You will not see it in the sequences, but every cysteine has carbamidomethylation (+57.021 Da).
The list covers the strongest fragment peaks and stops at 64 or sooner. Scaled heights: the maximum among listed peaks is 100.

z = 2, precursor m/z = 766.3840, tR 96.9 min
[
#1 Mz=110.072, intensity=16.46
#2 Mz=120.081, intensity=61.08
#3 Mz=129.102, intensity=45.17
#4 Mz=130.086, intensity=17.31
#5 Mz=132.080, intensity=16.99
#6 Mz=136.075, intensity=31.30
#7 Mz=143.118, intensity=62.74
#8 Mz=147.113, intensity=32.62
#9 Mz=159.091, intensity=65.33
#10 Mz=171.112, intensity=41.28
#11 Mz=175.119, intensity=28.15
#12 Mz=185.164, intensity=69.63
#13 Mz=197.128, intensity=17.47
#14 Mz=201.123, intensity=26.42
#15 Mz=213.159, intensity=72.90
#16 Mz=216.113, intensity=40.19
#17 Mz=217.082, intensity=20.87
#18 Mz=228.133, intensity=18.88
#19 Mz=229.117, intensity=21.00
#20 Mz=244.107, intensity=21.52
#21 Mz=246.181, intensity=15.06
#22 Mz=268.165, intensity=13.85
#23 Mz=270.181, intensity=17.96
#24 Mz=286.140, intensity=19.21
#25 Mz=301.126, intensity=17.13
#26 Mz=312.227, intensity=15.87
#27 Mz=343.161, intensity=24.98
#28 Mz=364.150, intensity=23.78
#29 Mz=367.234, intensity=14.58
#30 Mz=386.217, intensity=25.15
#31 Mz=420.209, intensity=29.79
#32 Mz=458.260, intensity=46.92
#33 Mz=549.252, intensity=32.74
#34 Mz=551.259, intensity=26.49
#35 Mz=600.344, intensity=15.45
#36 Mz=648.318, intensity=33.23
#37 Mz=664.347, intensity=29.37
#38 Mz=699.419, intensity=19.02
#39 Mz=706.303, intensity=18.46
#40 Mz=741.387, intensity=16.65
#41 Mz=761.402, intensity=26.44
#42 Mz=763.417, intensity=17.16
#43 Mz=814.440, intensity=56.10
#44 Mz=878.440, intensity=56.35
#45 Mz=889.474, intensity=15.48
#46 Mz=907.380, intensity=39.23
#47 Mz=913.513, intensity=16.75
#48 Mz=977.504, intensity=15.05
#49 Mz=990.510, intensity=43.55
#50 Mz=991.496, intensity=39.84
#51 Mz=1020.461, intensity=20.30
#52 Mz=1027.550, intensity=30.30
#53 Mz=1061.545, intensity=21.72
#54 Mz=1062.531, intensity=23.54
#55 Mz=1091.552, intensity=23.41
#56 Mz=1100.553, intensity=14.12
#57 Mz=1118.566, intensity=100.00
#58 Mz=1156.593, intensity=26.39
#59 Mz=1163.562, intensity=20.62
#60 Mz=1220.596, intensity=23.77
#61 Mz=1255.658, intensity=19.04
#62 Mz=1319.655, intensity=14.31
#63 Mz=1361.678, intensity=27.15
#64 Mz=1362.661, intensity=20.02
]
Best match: AVGWGATQLVESADK
ID confidence: 90%
Mods: none
Molecular formula: C67H106N18O23
Monoisotopic mass: 1530.7678 Da
Error: -9.4 ppm
Bond coverage: 10 of 14
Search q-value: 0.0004
Protein: Huntingtin-interacting protein 1-related protein (Hip1r, Q9JKY5)
Location: 878-892
Organism: Mus musculus
Annotated peaks: 129.102 y1-H2O | 130.086 y1-NH3 | 143.118 a2 | 147.113 y1 | 159.091 immonium W | 171.112 b2 | 228.133 b3 | 420.209 y4 | 549.252 y5 | 648.318 y6 | 761.402 y7 | 990.510 y9 | 1061.545 y10 | 1100.553 y11-H2O | 1118.566 y11 | 1361.678 y13

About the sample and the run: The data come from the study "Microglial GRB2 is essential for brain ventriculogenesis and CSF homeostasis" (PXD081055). This sample is of Mus musculus origin. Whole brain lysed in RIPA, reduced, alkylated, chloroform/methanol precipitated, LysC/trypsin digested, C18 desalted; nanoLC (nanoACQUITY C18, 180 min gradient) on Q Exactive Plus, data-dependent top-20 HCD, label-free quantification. Recorded for this sample: material: whole brain; genotype: wild type (Grb2 fl/fl control). Proteolysis: trypsin. Instrument used: Q Exactive Plus. Fragmentation used: HCD.